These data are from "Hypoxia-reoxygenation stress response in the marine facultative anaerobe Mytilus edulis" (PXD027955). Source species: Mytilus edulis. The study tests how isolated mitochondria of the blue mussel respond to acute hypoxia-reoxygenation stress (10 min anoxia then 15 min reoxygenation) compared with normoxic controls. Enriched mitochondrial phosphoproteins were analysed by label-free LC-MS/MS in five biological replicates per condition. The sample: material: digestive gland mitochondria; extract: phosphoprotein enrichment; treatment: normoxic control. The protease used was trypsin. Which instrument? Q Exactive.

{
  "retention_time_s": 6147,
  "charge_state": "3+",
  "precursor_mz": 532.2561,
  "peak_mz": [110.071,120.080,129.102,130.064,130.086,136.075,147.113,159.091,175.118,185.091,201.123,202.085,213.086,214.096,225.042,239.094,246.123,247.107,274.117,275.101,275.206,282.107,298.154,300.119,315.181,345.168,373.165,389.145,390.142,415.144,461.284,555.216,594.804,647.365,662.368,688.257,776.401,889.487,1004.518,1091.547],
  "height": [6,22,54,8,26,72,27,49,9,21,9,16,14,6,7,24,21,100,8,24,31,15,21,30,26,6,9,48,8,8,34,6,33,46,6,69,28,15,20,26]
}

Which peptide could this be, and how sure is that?
QYDPSDLEWWKK
Chance of being right: 0.99

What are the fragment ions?
136.075 is immonium Y; 688.257 is b6-H2O; 129.102 is y1-H2O; 159.091 is immonium W; 389.145 is b3-H2O; 647.365 is y4; 461.284 is y3; 594.804 is y9²⁺; 275.206 is y2; 300.119 is int(DPS); 776.401 is y5; 147.113 is y1; 315.181 is int(WK); 1091.547 is y8; 130.086 is y1-NH3; 275.101 is b2-NH3; 185.091 is int(PS); 1004.518 is y7; 889.487 is y6; 282.107 is int(DPS-H2O); 213.086 is int(DP); 373.165 is int(WW); 274.117 is b2-H2O; 415.144 is int(DPSD); 345.168 is int(WW-CO)

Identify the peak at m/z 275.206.
m/z 275.206 = y2; the last 2 residues (KK), charge 1+.

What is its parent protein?
MalZ (MEDL_55119, A0A8S3UL45), residues 49 to 60.

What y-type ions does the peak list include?
y1, y2, y3, y4, y5, y6, y7, y8 and y9.

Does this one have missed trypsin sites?
The chain stayed uncut after K11, which makes 1.